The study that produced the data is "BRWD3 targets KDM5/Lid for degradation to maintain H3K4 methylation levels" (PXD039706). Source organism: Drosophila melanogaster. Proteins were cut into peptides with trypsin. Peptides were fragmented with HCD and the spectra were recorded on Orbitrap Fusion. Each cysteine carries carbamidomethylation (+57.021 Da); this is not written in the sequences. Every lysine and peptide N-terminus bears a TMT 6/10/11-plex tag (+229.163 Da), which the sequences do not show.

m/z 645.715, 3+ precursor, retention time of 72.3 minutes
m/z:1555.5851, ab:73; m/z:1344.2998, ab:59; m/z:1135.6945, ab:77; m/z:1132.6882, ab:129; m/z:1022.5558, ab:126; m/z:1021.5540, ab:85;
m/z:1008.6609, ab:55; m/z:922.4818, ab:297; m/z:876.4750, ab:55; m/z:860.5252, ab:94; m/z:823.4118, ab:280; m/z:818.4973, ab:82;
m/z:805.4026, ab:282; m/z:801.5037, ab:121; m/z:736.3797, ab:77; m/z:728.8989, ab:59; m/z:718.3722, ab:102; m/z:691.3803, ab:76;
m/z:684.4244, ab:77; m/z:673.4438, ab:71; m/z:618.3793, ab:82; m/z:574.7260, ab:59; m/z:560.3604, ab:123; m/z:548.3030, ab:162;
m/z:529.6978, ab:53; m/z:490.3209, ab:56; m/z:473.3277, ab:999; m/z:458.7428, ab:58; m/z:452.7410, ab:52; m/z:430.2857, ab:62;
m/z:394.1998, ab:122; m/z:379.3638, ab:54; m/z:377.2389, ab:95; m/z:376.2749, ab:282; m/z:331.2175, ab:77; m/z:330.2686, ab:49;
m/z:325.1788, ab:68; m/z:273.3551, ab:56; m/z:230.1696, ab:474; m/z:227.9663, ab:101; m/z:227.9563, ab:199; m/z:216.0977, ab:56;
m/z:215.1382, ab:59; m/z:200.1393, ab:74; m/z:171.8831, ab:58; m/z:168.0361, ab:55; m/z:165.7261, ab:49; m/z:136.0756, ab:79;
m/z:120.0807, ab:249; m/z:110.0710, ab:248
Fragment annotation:
376.2749: y1 +K
473.3277: y2 +P
801.5037: y5 +TNL
548.3030: b3 +GNF
736.3797: b5 +TS
823.4118: b6 +S
922.4818: b7 +V
1021.5540: b8 +V
718.3722: b5-H2O
805.4026: b6-H2O
215.1382: int(IT)
216.0977: int(TN)
120.0807: Imm-F
230.1696: tag ion
Peptide call: GNFTSSVVITNLPK
Estimated probability: 0.99
Alternatives: none close
Modified residues: only the fixed ones
Chemical formula: C82[13C]8H149N19[15N]2O25
Monoisotopic mass: 1934.1243 Da
Share of listed intensity explained: 54%
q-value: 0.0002
Protein match: GH03795p (Dmel\CG18178, Q9VT38)
Neutral mass: 1934.123 Da
Residues the ladder does not order: G1-F3, T4-S5, T10-L12